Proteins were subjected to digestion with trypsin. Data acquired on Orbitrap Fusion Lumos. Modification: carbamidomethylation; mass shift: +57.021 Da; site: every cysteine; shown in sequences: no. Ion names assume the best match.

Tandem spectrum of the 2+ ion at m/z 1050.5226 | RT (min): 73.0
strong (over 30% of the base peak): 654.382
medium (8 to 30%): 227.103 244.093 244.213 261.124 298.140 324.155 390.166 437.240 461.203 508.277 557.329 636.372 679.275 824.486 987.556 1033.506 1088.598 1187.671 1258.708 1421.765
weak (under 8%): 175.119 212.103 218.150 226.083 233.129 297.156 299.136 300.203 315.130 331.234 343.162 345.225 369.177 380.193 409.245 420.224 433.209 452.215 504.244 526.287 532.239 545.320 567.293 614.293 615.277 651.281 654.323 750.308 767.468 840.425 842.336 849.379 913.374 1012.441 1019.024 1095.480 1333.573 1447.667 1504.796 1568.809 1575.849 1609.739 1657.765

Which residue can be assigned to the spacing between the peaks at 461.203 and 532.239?
Gap 71.036: alanine (A), residue mass 71.037.

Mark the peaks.
y2 +AK	218.150
y3 +L	331.234
y5 +PE	557.329
y6 +P	654.382
y7 +L	767.468
y8 +G	824.486
y9 +Y	987.556
y10 +T	1088.598
y11 +V	1187.671
y12 +A	1258.708
y13 +Y	1421.765
y14 +M[Oxidation]	1568.809
b2 +YP	261.124
b3 +E	390.166
b4 +A	461.203
b5 +A	532.239
b6 +M[Oxidation]	679.275
b7 +Y	842.336
b8 +A	913.374
b9 +V	1012.441
b12 +TYG	1333.573
y6-18	636.372
y14-64	1504.796
y15-64	1575.849
b6-64	615.277
b8-64	849.379
b10-18	1095.480
a2	233.129
a4	433.209
a5	504.244
a6	651.281
int. PE	227.103
int. PEA	298.140
int. PPE	324.155
int. PEAA	369.177
int. LPPE	437.240
int. PPELA	508.277

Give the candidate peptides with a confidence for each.
#1 YPEAAM[Oxidation]YAVTYGLPPELAK, probability 0.99